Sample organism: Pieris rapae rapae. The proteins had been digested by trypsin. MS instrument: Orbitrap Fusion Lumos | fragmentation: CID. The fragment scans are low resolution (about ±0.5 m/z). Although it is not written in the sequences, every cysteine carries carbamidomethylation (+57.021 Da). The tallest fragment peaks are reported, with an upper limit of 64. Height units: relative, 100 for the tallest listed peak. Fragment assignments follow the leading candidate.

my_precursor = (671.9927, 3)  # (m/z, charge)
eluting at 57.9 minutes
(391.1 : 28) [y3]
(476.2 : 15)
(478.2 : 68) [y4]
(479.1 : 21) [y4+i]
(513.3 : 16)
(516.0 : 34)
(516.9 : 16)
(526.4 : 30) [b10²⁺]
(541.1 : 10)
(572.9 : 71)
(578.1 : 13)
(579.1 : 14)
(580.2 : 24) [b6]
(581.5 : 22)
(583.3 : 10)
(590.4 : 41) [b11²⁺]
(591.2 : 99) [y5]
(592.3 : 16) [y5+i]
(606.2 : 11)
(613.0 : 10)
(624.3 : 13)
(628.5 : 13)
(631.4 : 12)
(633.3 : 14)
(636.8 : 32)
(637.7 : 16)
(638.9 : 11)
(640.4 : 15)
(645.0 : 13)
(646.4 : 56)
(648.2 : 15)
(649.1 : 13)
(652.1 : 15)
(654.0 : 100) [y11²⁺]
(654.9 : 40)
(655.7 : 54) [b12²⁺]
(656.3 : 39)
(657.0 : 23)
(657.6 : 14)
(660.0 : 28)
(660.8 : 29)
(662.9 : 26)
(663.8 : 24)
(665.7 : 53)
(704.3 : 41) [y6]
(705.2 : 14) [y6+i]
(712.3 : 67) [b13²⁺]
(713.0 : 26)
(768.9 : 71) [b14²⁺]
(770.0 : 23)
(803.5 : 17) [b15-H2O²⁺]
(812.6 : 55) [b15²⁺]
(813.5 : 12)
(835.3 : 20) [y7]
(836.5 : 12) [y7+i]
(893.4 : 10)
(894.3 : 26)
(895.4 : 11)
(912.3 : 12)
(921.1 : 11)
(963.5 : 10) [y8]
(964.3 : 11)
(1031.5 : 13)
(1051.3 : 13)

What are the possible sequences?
{"VASAHNQEDVQMILSSER": "99%"}

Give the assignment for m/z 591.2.
That peak, m/z 591.2, is y5: the last 5 residues (LSSER), charge 1+.